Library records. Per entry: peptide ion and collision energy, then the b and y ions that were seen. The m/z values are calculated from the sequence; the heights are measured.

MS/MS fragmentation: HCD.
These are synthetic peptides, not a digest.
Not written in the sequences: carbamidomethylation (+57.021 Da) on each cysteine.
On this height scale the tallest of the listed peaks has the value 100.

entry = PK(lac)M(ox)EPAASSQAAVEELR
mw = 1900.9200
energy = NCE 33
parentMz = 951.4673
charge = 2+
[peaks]
175.119[18] <y1>;
288.203[11] <y2>;
298.176[53] <b2>;
445.212[26] <b3>;
574.254[18] <b4>;
645.357[6] <y5>;
787.431[8] <y7>;
1002.521[9] <y9>;
1089.553[22] <y10>;
1160.591[15] <y11>;
1328.680[100] <y13>;
1457.723[31] <y14>;
1604.758[7] <y15>

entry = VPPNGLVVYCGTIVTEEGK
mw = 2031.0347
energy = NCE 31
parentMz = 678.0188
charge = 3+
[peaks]
147.113[52] <y1>;
197.128[26] <b2>;
204.134[29] <y2>;
294.181[1] <b3>;
333.177[12] <y3>;
462.219[10] <y4>;
465.246[1] <b5>;
563.267[50] <y5>;
578.330[50] <b6>;
628.795[2] <y11^2>;
662.336[100] <y6>;
677.398[96] <b7>;
727.863[4] <y13^2>;
775.420[39] <y7>;
776.466[46] <b8>;
784.405[13] <y14^2>;
876.467[15] <y8>;
918.464[3] <y17^2>;
933.489[38] <y9>;
939.530[12] <b9>;
966.990[4] <y18^2>;
1093.519[28] <y10>;
1156.582[16] <b11>;
1256.583[4] <y11>;
1567.804[1] <y14>

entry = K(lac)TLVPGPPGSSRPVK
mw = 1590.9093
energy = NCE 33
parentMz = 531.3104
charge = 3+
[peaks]
147.113[19] <y1>;
246.181[2] <y2>;
302.171[16] <b2>;
343.234[2] <y3>;
414.240[17] <y8^2>;
415.255[33] <b3>;
462.767[62] <y9^2>;
491.277[11] <y10^2>;
514.324[30] <b4>;
539.804[49] <y11^2>;
589.338[10] <y12^2>;
668.398[23] <b6>;
673.399[7] <y6>;
730.421[14] <y7>;
827.473[100] <y8>;
924.526[6] <y9>;
981.548[11] <y10>;
1078.600[9] <y11>

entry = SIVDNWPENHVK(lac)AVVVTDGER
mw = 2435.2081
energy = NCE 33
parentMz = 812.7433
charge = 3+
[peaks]
175.119[15] <y1>;
201.123[58] <b2>;
300.192[6] <b3>;
304.162[1] <y2>;
361.183[49] <y3>;
415.219[5] <b4>;
476.210[4] <y4>;
529.262[2] <b5>;
577.258[26] <y5>;
676.326[25] <y6>;
691.375[11] <y12^2>;
715.341[6] <b6>;
748.397[14] <y13^2>;
775.394[28] <y7>;
812.918[4] <y14^2>;
861.444[100] <y15^2>;
874.463[20] <y8>;
945.500[38] <y9>;
954.484[21] <y16^2>;
1011.506[11] <y17^2>;
1069.019[18] <y18^2>;
1118.553[11] <y19^2>;
1145.616[61] <y10>;
1192.538[4] <b10>;
1244.684[30] <y11>;
1291.607[3] <b11>;
1381.743[12] <y12>;
1495.786[5] <y13>;
1624.829[3] <y14>;
1721.882[10] <y15>

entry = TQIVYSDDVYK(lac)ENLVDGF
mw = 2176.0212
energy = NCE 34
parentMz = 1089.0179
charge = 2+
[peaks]
166.086[18] <y1>;
223.108[15] <y2>;
230.114[100] <b2>;
338.135[7] <y3>;
343.198[62] <b3>;
437.203[4] <y4>;
442.266[25] <b4>;
605.329[11] <b5>;
692.361[10] <b6>;
922.415[6] <b8>;
1021.484[5] <b9>;
1184.547[5] <b10>

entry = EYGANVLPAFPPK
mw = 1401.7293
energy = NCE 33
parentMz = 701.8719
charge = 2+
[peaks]
147.113[16] <y1>;
244.166[16] <y2>;
293.113[5] <b2>;
341.218[100] <y3>;
350.135[6] <b3>;
488.287[8] <y4>;
535.215[2] <b5>;
634.283[3] <b6>;
656.377[43] <y6>;
769.461[23] <y7>;
868.529[7] <y8>;
982.572[14] <y9>;
1053.609[3] <y10>;
1110.631[12] <y11>

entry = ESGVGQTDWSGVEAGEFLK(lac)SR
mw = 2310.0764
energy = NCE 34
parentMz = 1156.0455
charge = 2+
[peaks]
175.119[100] <y1>;
373.172[16] <b4>;
722.420[25] <y5>;
908.484[17] <y7>;
979.521[26] <y8>;
1108.563[48] <y9>;
1203.528[23] <b12>;
1264.653[29] <y11>;
1351.685[49] <y12>;
1537.765[30] <y13>;
1652.792[22] <y14>

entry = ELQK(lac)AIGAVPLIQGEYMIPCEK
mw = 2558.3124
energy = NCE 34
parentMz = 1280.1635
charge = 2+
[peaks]
147.113[13] <y1>;
243.134[30] <b2>;
276.155[27] <y2>;
371.193[65] <b3>;
571.309[88] <b4>;
642.346[100] <b5>;
755.430[18] <b6>;
812.451[24] <b7>;
883.488[35] <b8>;
1126.491[10] <y9>

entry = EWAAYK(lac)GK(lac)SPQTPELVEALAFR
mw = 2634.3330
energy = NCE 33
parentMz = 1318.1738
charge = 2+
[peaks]
175.119[25] <y1>;
316.129[7] <b2>;
322.187[11] <y2>;
387.166[14] <b3>;
393.224[12] <y3>;
458.203[7] <b4>;
506.309[6] <y4>;
577.346[17] <y5>;
621.267[7] <b5>;
706.388[10] <y6>;
805.457[15] <y7>;
821.383[7] <b6>;
878.404[6] <b7>;
918.541[10] <y8>;
1047.583[7] <y9>;
1144.636[58] <y10>;
1165.552[6] <b9>;
1245.684[13] <y11>;
1470.795[100] <y13>;
1557.827[50] <y14>;
1757.943[5] <y15>;
1814.965[31] <y16>

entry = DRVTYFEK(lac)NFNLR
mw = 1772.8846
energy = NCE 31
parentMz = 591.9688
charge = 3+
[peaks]
175.119[38] <y1>;
236.629[1] <b4^2>;
272.135[5] <b2>;
275.161[1] <y4^2>;
288.203[17] <y2>;
318.161[2] <b5^2>;
371.204[10] <b3>;
402.246[30] <y3>;
432.240[11] <y6^2>;
472.251[19] <b4>;
549.314[54] <y4>;
570.296[2] <y8^2>;
635.315[62] <b5>;
663.357[100] <y5>;
686.830[3] <b10^2>;
702.351[4] <y10^2>;
782.383[30] <b6>;
800.394[3] <b12^2>;
829.936[1] <y12^2>;
863.473[27] <y6>;
911.426[26] <b7>;
992.516[16] <y7>;
1111.542[6] <b8>;
1139.584[2] <y8>;
1225.585[3] <b9>

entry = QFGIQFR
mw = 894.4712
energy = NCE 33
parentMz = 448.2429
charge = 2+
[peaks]
175.119[100] <y1>;
276.134[66] <b2>;
322.187[45] <y2>;
450.246[93] <y3>